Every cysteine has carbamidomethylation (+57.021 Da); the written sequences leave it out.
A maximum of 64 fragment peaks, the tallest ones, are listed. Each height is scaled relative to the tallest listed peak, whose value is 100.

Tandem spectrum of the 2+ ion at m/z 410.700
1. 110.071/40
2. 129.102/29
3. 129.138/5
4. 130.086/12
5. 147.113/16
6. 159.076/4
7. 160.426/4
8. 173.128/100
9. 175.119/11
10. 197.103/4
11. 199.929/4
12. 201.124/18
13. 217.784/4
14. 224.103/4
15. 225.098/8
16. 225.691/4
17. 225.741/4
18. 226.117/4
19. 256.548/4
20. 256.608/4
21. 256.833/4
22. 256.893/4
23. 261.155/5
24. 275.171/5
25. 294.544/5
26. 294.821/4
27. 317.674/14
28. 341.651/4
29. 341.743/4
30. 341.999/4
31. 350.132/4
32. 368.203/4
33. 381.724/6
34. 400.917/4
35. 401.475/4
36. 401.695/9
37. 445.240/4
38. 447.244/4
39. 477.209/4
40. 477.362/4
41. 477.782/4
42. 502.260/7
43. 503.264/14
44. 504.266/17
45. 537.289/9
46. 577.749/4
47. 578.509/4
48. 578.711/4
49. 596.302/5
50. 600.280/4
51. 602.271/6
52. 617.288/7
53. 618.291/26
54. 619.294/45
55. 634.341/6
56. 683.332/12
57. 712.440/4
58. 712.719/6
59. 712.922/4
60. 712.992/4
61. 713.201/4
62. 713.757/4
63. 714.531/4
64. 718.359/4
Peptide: HSSSFGAK (prob. 95%)
Mods: none
Chemical formula: C35H53N11O12
Share of listed intensity explained: 27%
Protein: RNA helicase (A0A0F7SHW0)
Position in protein: 306-313
Labelled peaks:
1. 110.071/40 = immonium H
2. 129.102/29 = y1-H2O
3. 129.138/5 = unknown
4. 130.086/12 = y1-NH3
5. 147.113/16 = y1
6. 159.076/4 = unknown
7. 160.426/4 = unknown
8. 173.128/100 = unknown
9. 175.119/11 = unknown
10. 197.103/4 = a2
11. 199.929/4 = unknown
12. 201.124/18 = y2-NH3
13. 217.784/4 = unknown
14. 224.103/4 = unknown
15. 225.098/8 = b2
16. 225.691/4 = unknown
17. 225.741/4 = unknown
18. 226.117/4 = unknown
19. 256.548/4 = unknown
20. 256.608/4 = unknown
21. 256.833/4 = unknown
22. 256.893/4 = unknown
23. 261.155/5 = unknown
24. 275.171/5 = y3
25. 294.544/5 = unknown
26. 294.821/4 = unknown
27. 317.674/14 = unknown
28. 341.651/4 = unknown
29. 341.743/4 = unknown
30. 341.999/4 = unknown
31. 350.132/4 = unknown
32. 368.203/4 = unknown
33. 381.724/6 = unknown
34. 400.917/4 = unknown
35. 401.475/4 = unknown
36. 401.695/9 = prec-H2O²⁺
37. 445.240/4 = unknown
38. 447.244/4 = unknown
39. 477.209/4 = unknown
40. 477.362/4 = unknown
41. 477.782/4 = unknown
42. 502.260/7 = unknown
43. 503.264/14 = unknown
44. 504.266/17 = unknown
45. 537.289/9 = unknown
46. 577.749/4 = unknown
47. 578.509/4 = unknown
48. 578.711/4 = unknown
49. 596.302/5 = y6
50. 600.280/4 = unknown
51. 602.271/6 = unknown
52. 617.288/7 = unknown
53. 618.291/26 = unknown
54. 619.294/45 = unknown
55. 634.341/6 = unknown
56. 683.332/12 = y7
57. 712.440/4 = unknown
58. 712.719/6 = unknown
59. 712.922/4 = unknown
60. 712.992/4 = unknown
61. 713.201/4 = unknown
62. 713.757/4 = unknown
63. 714.531/4 = unknown
64. 718.359/4 = unknown

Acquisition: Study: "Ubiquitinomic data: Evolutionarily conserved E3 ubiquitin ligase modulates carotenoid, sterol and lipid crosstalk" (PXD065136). Material from Phaffia rhodozyma was analysed. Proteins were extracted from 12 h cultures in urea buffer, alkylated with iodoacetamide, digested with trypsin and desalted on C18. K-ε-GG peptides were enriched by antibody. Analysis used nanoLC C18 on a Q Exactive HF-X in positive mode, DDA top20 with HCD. Recorded for this sample: strain: CBS 6938; material: cells; time: 12 h culture; extract: K-ε-GG ubiquitin remnant peptide enrichment. The proteins were cleaved with trypsin. Tandem mass spectra were obtained on Q Exactive HF-X by means of HCD fragmentation.